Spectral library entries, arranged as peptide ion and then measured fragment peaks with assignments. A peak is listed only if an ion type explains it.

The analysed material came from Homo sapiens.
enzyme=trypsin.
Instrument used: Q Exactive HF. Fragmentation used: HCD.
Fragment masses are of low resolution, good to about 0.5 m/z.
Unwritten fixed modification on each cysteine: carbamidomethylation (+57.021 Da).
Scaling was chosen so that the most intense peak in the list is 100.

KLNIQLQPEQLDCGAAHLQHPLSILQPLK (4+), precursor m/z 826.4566
- 147.09 <37> "y1"
- 225.18 <17> "b2-NH3"
- 242.15 <50> "b2"
- 260.24 <21> "y2"
- 299.32 <18> "b5^2"
- 338.15 <16> "b3-H2O"
- 339.19 <27> "b3-NH3 or y3-H2O"
- 357.25 <100> "y3"
- 358.26 <26> "y3 isotope"
- 467.22 <33> "y4-H2O"
- 468.23 <43> "b8^2 or y4-NH3"
- 469.27 <51> "b4"
- 470.33 <15> "b4 isotope"
- 579.33 <16> "b5-H2O"
- 580.37 <33> "y5-H2O or b5-NH3"
- 597.38 <40> "b5"
- 598.37 <26> "y5"
- 693.41 <16> "b6-NH3 or y6-H2O"
- 710.44 <36> "b6"
- 762.51 <18> "y13^2"
- 798.49 <28> "y7"
- 821.46 <27> "b7-NH3"
- 822.54 <16> "b7-NH3 isotope"
- 838.47 <56> "b7"
- 839.43 <32> "b7 isotope"
- 990.55 <16> "y18-H2O^2 or y9-H2O"
- 1008.64 <36> "y9"
- 1009.65 <19> "y9 isotope"
Match confidence: 98%

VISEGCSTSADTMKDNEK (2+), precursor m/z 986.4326
- 129.14 <37> "y1-H2O"
- 147.17 <13> "y1"
- 185.19 <100> "a2"
- 213.09 <46> "b2"
- 258.14 <20> "y2-H2O"
- 282.21 <16> "b3-H2O"
- 300.20 <15> "b3"
- 390.32 <30> "y3"
- 391.25 <11> "y3 isotope"
- 458.23 <14> "a5"
- 505.18 <32> "y4"
- 616.32 <16> "y5-NH3"
- 633.36 <42> "y5"
- 634.24 <17> "y5 isotope"
- 865.42 <32> "y7"
- 980.42 <12> "y8"
- 1138.51 <18> "y10"
Match confidence: 99%